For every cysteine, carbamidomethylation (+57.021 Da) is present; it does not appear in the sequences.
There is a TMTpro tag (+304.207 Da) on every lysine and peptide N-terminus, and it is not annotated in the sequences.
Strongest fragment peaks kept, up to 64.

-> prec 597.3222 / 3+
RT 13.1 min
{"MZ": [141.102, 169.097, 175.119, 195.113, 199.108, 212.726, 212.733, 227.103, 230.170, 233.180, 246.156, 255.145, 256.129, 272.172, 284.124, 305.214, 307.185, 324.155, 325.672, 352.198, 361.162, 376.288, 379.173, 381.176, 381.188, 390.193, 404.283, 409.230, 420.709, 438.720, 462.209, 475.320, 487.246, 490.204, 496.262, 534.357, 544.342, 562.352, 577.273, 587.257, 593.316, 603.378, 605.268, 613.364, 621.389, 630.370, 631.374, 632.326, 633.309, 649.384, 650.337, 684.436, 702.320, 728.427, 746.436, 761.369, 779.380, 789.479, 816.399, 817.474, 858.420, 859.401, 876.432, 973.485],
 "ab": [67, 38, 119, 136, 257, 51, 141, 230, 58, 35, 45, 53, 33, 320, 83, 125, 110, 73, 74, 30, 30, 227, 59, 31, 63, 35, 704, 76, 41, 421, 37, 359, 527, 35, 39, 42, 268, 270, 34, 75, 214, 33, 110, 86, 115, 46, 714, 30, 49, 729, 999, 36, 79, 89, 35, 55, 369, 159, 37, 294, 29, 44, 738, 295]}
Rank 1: VASSPAPPEGPSHPR (99%)
Modified residues: only the fixed ones; Theoretical neutral mass: 1788.9443 Da; Precursor error: +0.2 ppm; Explained intensity: 90%; Protein: Citron rho-interacting kinase (Cit, E9PSL7); Protein positions: 1963-1977; Precursor neutral mass: 1788.945 Da; Residues the ladder does not order: none
Peak labels:
* 141.102 = internal-PA-CO
* 169.097 = internal-PA
* 175.119 = y1
* 195.113 = internal-PP
* 199.108 = internal-PE-CO
* 227.103 = internal-PE
* 255.145 = y2-NH3
* 256.129 = internal-SPA
* 272.172 = y2
* 284.124 = internal-PEG
* 305.214 = intact tag
* 324.155 = internal-PPE
* 325.672 = y6²⁺
* 376.288 = a1
* 379.173 = internal-GPSH
* 381.176 = internal-PPEG
* 381.188 = y7-H2O²⁺
* 390.193 = y7²⁺
* 404.283 = b1
* 409.230 = y3
* 438.720 = y8²⁺
* 475.320 = b2
* 487.246 = y9²⁺
* 496.262 = y4
* 534.357 = a3
* 544.342 = b3-H2O
* 562.352 = b3
* 593.316 = y5
* 605.268 = internal-PEGPSH
* 621.389 = a4
* 631.374 = b4-H2O
* 632.326 = y6-H2O
* 633.309 = y6-NH3
* 649.384 = b4
* 650.337 = y6
* 728.427 = b5-H2O
* 746.436 = b5
* 761.369 = y7-H2O
* 779.380 = y7
* 789.479 = a6
* 817.474 = b6
* 858.420 = y8-H2O
* 859.401 = y8-NH3
* 876.432 = y8
* 973.485 = y9

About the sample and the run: Source species: Rattus norvegicus. Conditions of this sample: material: whole brain. Proteins were proteolysed with trypsin. Fragmentation: HCD; instrument: Orbitrap Fusion.